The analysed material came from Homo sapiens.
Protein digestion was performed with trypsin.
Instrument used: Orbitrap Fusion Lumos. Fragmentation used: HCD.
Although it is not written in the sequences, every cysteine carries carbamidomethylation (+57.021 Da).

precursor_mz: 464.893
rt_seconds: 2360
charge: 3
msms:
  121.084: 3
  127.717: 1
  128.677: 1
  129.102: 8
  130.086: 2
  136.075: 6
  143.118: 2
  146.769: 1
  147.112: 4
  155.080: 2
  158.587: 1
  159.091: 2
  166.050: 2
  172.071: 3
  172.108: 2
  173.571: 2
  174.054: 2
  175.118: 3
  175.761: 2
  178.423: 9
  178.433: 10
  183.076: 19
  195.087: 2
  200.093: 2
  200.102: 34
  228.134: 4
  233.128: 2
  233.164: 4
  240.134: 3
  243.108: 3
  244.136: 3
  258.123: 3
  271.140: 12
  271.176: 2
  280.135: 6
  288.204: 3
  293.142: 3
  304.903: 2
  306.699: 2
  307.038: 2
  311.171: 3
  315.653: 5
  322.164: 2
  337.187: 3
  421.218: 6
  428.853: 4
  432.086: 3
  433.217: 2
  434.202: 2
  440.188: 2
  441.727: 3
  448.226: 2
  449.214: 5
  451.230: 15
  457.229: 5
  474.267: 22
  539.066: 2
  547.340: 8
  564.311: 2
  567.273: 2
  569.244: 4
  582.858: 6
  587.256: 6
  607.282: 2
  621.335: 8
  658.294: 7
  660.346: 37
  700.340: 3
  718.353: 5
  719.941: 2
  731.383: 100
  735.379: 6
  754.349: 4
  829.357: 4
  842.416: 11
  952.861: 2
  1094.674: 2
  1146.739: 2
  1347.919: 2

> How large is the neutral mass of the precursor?
1391.657 Da, from (m/z − 1.00728) × 3.

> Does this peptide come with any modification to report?
Yes; oxidation to kynurenine on W12.

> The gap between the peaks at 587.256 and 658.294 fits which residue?
The residue mass of alanine (A) is 71.037, which matches the gap of 71.038.

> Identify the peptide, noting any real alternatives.
GTHGSFANGINW(+3.99)K (strong)

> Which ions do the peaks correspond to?
129.102 → y1-H2O
130.086 → y1-NH3
147.112 → y1
159.091 → Imm-W
311.171 → y5²⁺
337.187 → y2
433.217 → y3-H2O
434.202 → y3-NH3
440.188 → b5
451.230 → y3
564.311 → y4
569.244 → b6-H2O
587.256 → b6
621.335 → y5
658.294 → b7
718.353 → y6-NH3
735.379 → y6
829.357 → b9

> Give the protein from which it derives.
Ficolin-2 (FCN2, Q15485), residues 282 to 294.

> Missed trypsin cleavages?
None present.

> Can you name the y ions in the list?
y1, y2, y3, y4, y5 and y6.